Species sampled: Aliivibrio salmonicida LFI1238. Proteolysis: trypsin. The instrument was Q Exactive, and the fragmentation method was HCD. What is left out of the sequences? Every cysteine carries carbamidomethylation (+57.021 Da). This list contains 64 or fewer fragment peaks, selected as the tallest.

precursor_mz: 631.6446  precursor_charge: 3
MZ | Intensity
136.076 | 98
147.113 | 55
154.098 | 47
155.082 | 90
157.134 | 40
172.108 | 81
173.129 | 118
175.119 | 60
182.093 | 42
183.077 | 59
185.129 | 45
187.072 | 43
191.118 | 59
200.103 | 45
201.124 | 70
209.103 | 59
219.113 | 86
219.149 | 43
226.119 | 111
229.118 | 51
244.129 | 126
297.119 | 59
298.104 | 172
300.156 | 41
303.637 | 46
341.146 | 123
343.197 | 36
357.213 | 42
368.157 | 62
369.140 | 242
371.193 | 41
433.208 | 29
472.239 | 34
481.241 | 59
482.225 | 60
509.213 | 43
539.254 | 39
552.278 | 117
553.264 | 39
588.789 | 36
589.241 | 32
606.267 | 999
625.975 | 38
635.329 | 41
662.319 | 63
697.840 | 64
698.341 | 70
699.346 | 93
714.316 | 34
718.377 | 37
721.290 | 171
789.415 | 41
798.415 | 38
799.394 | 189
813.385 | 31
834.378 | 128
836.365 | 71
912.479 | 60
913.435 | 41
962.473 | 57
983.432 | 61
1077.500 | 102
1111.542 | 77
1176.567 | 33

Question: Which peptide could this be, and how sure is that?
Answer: QADALAFVDKIDPSSCR
Assignment confidence: near certain

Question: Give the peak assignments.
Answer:
157.134,internal AL-CO
172.108,a2
175.119,y1
182.093,b2-H2O
183.077,b2-NH3
185.129,internal AL
187.072,internal AD
191.118,internal AF-CO
200.103,b2
201.124,internal ID-CO
219.113,internal AF
229.118,internal ID
244.129,internal DK
297.119,b3-H2O
298.104,b3-NH3
300.156,internal DAL
303.637,y5++
343.197,internal VDK
357.213,internal DKI
368.157,b4-H2O
369.140,b4-NH3
371.193,internal ADAL
433.208,internal AFVD
472.239,internal DKID
481.241,b5-H2O
482.225,b5-NH3
509.213,y4
539.254,y9++
552.278,b6-H2O
553.264,b6-NH3
588.789,y10++
589.241,y5-NH3
606.267,y5
635.329,b12-H2O++
662.319,y11++
697.840,y12++
698.341,y12++ iso1
699.346,b7-H2O
721.290,y6
798.415,b8-H2O
799.394,b8-NH3
834.378,y7
913.435,b9-H2O
962.473,y8
1077.500,y9
1176.567,y10